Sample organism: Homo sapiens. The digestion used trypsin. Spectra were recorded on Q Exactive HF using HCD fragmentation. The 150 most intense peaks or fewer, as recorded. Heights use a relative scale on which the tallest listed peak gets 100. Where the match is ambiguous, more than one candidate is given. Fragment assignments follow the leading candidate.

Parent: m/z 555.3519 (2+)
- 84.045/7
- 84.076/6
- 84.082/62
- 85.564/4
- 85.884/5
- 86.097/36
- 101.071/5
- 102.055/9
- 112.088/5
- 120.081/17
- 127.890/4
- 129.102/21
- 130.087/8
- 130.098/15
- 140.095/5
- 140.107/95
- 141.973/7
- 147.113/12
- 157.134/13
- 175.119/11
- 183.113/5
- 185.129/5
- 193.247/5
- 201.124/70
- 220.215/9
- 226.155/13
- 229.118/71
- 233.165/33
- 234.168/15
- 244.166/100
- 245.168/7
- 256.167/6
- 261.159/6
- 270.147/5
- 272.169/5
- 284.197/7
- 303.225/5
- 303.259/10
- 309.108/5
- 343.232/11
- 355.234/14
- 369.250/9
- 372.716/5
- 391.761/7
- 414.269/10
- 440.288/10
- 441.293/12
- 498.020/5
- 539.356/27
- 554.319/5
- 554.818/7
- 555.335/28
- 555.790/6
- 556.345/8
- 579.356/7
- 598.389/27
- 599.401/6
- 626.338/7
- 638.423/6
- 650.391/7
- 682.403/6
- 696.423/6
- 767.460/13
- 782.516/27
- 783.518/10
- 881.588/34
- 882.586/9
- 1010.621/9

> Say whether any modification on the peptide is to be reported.
Yes. To be listed: propionylation on K4 and propionylation on K5.

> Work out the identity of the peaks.
y1 +K 147.113; y2 +P 244.166; y3 +V 343.232; y4 +A 414.269; y5 +K[+56.0262] 598.389; y6 +K[+56.0262] 782.516; y6++ 391.761; y7 +V 881.588; y7++ 441.293; y8 +E 1010.621; b2 +VE 229.118; b5 +VK[+56.0262]K[+56.0262] 696.423; b6 +A 767.460; y1-H2O 129.102; y1-NH3 130.087; y2-H2O 226.155; a2 201.124; internal K[+56.0262]A 256.167; internal VK[+56.0262] 284.197; internal K[+56.0262]AV 355.234; internal K[+56.0262]K[+56.0262] 369.250; internal K[+56.0262]K[+56.0262]A 440.288; internal VK[+56.0262]K[+56.0262]A 539.356; immonium E-H2O 84.045; immonium K-NH3 84.082; immonium E 102.055; y2 13C 245.168; y6 13C 783.518; y7 13C 882.586

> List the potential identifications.
* VEVK[+56.0262]K[+56.0262]AVPK (90%)

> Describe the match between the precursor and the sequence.
The calculated m/z is 555.3501, so the error is +3.3 ppm.

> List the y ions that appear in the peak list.
y1, y2, y3, y4, y5, y6, y7 and y8.

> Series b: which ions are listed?
b2, b5 and b6.

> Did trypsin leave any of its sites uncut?
None present.